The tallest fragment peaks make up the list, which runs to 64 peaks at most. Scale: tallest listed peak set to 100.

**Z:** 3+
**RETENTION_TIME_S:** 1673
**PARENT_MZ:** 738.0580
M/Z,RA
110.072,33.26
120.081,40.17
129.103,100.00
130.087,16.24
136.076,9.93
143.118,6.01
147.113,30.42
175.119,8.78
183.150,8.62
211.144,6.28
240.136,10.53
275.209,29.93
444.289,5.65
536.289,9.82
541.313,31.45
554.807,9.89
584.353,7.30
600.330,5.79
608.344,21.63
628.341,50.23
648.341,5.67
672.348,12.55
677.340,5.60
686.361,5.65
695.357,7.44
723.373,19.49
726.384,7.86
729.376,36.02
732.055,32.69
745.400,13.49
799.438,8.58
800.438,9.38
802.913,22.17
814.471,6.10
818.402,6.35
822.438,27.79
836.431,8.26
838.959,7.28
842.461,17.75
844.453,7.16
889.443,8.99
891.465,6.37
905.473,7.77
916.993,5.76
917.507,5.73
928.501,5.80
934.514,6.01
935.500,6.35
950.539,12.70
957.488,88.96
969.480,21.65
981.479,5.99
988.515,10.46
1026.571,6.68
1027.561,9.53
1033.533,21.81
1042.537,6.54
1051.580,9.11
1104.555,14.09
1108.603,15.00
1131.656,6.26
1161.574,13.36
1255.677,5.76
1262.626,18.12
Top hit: RVLGDMGLDFGTKVDGFEKK
P(correct): 0.99
Competing matches: none close
PTMs: none | Error: +7.4 ppm | Matched intensity: 73% | Bonds covered: 13 of 19 | Protein match: DNA-directed RNA polymerase subunit alpha (rpoA, Q72CF4) | Position in protein: 316-335 | Neutral mass: 2211.152 Da
Fragment matches:
120.081,imm F
129.103,y1-H2O
130.087,y1-NH3
147.113,y1
275.209,y2
541.313,b5
554.807,y10++
608.344,y5
628.341,y11++
672.348,b6
677.340,y12-NH3++
723.373,y6
729.376,b7
732.055,precursor-H2O+++
745.400,b14++
802.913,b15++
822.438,y7
836.431,y15++
842.461,b8
950.539,y8
957.488,b9
969.480,b18++
1033.533,b19++
1051.580,y9
1104.555,b10
1108.603,y10
1161.574,b11
1255.677,y11
1262.626,b12

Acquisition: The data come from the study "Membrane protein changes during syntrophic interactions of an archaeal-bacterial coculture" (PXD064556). Species in the dataset: Nitratidesulfovibrio vulgaris str. Hildenborough and Methanococcus maripaludis S2. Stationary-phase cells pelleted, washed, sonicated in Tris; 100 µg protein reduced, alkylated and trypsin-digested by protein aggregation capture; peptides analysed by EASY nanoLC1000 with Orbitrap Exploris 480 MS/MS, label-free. Sample details: material: whole cells; medium: CCMA medium, anaerobic, 37 °C; time: stationary phase. The proteins had been digested by trypsin. Data were collected with HCD fragmentation on Orbitrap Exploris 480.